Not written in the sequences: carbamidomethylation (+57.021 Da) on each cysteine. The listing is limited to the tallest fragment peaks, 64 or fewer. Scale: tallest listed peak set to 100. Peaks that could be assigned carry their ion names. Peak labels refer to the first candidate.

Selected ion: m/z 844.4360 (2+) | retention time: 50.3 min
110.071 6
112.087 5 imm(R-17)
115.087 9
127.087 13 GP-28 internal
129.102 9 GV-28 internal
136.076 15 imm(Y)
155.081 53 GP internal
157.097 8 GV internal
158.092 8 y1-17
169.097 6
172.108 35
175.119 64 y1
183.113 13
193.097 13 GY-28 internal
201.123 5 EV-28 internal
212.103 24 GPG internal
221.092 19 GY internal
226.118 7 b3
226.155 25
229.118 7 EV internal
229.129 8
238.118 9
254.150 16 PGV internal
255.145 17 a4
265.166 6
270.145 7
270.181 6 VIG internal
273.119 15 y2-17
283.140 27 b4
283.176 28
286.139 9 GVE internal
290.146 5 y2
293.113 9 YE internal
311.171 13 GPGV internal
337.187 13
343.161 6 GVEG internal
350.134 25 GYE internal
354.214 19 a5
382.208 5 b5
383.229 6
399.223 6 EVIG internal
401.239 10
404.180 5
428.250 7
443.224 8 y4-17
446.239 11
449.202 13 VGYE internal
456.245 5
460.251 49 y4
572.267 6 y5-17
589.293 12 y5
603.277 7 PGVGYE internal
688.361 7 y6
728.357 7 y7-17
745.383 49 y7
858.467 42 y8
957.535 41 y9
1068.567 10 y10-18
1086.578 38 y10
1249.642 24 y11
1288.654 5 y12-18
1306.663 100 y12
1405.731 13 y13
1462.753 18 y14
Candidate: AGPGVGYEVIGVEGLDR
Match confidence: near certain
Modifications: none | Elemental formula: C74H118N20O25 | Monoisotopic mass: 1686.8577 Da | Mass error: -0.1 ppm | Explained intensity: 81% | Bonds covered: 13 of 16 | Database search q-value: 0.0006 | Protein: Uncharacterized protein (O3P69_016774, A0AAW0SZG3) | Protein positions: 86-102 | Protein's organism: Scylla paramamosain | Order not fixed by the main ion series: A1-P3, G14-L15

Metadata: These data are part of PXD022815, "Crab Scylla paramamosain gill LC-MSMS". Sample species: Scylla paramamosain. Proteolytic enzyme: trypsin. Note that the data were acquired on Orbitrap Fusion Lumos with HCD fragmentation.